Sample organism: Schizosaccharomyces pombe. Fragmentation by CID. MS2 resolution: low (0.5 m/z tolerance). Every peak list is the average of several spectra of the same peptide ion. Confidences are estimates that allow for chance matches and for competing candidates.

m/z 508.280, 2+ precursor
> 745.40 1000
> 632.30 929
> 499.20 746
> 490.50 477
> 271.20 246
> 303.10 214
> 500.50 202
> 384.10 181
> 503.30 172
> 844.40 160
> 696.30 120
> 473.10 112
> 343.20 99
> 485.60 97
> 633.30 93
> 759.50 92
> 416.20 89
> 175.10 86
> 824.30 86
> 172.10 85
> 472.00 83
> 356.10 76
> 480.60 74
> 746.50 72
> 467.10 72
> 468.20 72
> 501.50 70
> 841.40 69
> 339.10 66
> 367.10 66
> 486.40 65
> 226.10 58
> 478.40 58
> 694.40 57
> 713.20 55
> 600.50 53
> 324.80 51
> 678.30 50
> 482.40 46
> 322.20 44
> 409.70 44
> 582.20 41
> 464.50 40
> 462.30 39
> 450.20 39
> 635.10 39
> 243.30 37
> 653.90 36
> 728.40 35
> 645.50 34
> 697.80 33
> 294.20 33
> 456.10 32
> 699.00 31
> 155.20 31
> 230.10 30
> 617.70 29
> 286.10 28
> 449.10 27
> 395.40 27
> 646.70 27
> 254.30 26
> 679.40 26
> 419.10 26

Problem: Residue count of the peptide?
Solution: The peptide is 9 residues long.

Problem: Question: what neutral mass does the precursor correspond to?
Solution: The calculation (m/z − 1.00728) × 2 returns 1014.545 Da.

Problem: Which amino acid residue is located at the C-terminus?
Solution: Arginine (R)

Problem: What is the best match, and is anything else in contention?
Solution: GNVLESLQR [very high]

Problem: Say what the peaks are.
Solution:
y6+	745.40
y5+	632.30
precursor-H2O++	499.20
b3+	271.20
y2+	303.10
b4+	384.10
y4+	503.30
y7+	844.40
b7-NH3+	696.30
y5+ isotope	633.30
y3+	416.20
y1+	175.10
b8-NH3+	824.30
b2+	172.10
y6+ isotope	746.50
b8+	841.40
b4-NH3+	367.10
b6-H2O+	582.20
y6-NH3+	728.40
y2-NH3+	286.10

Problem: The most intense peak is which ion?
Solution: m/z 745.40 is assigned as y6+, that is, the last 6 residues (LESLQR), charge 1+.